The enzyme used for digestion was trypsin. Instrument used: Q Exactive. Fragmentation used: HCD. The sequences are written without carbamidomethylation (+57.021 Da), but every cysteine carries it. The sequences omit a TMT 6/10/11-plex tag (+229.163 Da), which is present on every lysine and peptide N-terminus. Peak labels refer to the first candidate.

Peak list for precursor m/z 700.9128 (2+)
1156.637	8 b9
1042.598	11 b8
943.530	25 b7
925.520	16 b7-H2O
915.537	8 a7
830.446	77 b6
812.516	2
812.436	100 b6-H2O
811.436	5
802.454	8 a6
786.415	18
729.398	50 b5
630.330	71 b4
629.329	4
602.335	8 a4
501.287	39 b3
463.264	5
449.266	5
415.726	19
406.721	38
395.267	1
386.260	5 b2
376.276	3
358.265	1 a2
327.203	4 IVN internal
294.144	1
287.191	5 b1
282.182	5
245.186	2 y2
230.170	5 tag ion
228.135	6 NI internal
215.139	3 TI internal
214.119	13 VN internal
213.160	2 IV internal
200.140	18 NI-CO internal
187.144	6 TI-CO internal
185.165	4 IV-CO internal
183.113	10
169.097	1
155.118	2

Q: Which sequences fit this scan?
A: GVDEVTIVNIL
Conf.: 0.99